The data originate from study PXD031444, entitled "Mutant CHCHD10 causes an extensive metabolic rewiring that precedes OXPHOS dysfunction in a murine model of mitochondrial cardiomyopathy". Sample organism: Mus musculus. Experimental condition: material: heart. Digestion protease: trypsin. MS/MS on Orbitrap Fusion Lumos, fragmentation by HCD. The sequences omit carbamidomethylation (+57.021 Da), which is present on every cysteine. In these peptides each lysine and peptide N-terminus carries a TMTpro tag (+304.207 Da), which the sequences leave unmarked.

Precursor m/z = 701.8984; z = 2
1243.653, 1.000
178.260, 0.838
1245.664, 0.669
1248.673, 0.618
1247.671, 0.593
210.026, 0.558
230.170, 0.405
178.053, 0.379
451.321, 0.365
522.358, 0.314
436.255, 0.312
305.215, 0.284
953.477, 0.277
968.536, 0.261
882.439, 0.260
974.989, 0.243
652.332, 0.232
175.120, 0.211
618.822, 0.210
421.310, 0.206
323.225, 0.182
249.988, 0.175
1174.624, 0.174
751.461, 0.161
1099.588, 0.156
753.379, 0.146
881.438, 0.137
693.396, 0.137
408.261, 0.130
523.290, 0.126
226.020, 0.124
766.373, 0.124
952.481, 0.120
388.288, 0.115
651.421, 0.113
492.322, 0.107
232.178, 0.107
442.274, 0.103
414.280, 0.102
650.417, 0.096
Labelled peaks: 451.32: y1; 522.36: y2; 650.42: y3; 751.46: y4; 436.26: b1; 523.29: b2; 652.33: b3; 753.38: b4; 881.44: b5; 952.48: b6; 408.26: a1; 305.22: intact tag
What it could be:
- MSETQAK - 99%
Modified residues: only the fixed ones; Calculated monoisotopic mass: 1401.7783 Da; Precursor mass error: +2.8 ppm; Intensity explained: 22%; Precursor neutral mass: 1401.782 Da; Order taken from the database: none